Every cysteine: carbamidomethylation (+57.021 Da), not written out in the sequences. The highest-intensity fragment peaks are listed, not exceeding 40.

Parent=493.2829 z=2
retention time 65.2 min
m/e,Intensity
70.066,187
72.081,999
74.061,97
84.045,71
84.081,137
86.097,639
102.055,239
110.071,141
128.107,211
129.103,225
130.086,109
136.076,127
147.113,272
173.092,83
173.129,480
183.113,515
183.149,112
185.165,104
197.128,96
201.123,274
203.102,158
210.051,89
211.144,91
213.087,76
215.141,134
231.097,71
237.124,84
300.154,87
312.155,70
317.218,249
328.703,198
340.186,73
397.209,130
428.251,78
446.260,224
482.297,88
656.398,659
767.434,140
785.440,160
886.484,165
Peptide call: VTEPIEGLK - 99%
Modified residues: none; Molecular formula: C44H76N10O15; Mass error: +2.1 ppm; Backbone bonds with an ion: 6 of 8; Protein: Calponin-homology (CH) domain-containing protein (fln-1, U4PBJ9); Position in protein: 634-642; Species: Caenorhabditis elegans; Measured neutral mass: 984.551 Da; Residues the ladder does not order: P4-I5, G7-L8
Peak annotations: 70.07 imm P, 72.08 imm V, 74.06 imm T, 84.05 imm E-H2O, 84.08 imm K-NH3, 86.10 imm L/I, 102.06 imm E, 129.10 y1-H2O, 130.09 y1-NH3, 147.11 y1, 173.13 a2, 183.11 b2-H2O, 183.15 internal PI-CO, 201.12 b2, 203.10 internal TE-CO, 211.14 internal PI, 213.09 internal TE-H2O, 231.10 internal TE, 300.15 internal IEG, 312.16 b3-H2O, 317.22 y3, 328.70 y6++, 340.19 internal EPI, 397.21 internal PIEG, 428.25 y4-H2O, 446.26 y4, 656.40 y6, 767.43 y7-H2O, 785.44 y7, 886.48 y8

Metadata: Species listed for the study: Caenorhabditis elegans and Homo sapiens. The proteins were cleaved with trypsin. Instrument: Q Exactive HF (fragmentation by HCD).